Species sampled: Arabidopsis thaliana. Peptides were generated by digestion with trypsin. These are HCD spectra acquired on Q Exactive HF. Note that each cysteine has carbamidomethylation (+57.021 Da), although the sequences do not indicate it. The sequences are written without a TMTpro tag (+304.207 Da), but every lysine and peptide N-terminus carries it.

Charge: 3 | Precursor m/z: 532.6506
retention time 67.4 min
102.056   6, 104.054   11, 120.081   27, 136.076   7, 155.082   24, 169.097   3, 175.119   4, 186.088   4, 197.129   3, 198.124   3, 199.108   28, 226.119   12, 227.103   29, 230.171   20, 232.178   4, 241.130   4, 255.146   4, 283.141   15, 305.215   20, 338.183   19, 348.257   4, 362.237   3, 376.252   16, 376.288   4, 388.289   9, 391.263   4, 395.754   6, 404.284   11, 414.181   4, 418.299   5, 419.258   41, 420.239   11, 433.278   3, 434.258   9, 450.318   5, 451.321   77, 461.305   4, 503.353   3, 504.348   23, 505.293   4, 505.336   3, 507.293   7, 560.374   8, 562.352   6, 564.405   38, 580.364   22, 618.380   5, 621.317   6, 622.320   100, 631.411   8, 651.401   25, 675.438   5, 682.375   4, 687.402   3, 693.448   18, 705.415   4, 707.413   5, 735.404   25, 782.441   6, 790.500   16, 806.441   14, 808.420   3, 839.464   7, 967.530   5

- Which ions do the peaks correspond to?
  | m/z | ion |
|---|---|
| 451.321 | y1 |
| 564.405 | y2 |
| 693.448 | y3 |
| 790.500 | y4 |
| 395.754 | y4^2+ |
| 376.252 | b1 |
| 507.293 | b2 |
| 622.320 | b3 |
| 735.404 | b4 |
| 806.441 | b5 |
| 675.438 | y3-H2O |
| 348.257 | a1 |
| 707.413 | a4 |
| 169.097 | int. AP |
| 199.108 | int. PE-CO |
| 227.103 | int. PE |
| 102.056 | imm. E |
| 104.054 | imm. M |
| 305.215 | cleaved tag |

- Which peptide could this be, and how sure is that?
  AMDIAPELK 0.99

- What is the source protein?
  Probable inactive shikimate kinase like 1, chloroplastic (SKL1, Q9LW20), residues 80 to 88; the same sequence is also encoded elsewhere (other genes: 1).

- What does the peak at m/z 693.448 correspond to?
  Ion: y3. m/z: 693.448. Corresponds to the last 3 residues (ELK), charge 1+.